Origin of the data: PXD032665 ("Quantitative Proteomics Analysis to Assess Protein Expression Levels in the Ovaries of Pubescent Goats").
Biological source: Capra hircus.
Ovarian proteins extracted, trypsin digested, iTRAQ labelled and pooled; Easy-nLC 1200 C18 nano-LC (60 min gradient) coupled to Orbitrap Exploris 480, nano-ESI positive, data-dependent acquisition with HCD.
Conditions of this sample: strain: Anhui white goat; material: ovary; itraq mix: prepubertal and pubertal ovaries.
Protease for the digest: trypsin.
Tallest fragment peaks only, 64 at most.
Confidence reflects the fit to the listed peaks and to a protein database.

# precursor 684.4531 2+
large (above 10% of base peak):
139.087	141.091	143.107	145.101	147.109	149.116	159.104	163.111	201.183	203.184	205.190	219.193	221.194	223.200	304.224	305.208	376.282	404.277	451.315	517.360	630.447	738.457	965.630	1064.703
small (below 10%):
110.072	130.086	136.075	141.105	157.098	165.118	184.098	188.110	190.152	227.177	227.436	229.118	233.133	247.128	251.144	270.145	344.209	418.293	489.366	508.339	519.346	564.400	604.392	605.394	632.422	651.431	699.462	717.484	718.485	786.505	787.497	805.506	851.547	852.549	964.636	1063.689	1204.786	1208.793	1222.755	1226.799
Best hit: [iTRAQ8plex]-VLISSLK[iTRAQ8plex]
Probability correct: 0.90
Alternatives: nothing close
Formula: C49[13C]14H114N14[15N]2O16 | Calculated mass: 1366.9009 Da | Matched intensity: 30% | Backbone bonds with an ion: 6 of 6 | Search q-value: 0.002 | Neutral mass: 1366.892 Da | Order taken from the database: none
Fragment assignments:
376.282,a1
404.277,b1
451.315,y1
489.366,a2
517.360,b2
564.400,y2
630.447,b3
651.431,y3
699.462,b4-H2O
717.484,b4
738.457,y4
786.505,b5-H2O
851.547,y5
964.636,y6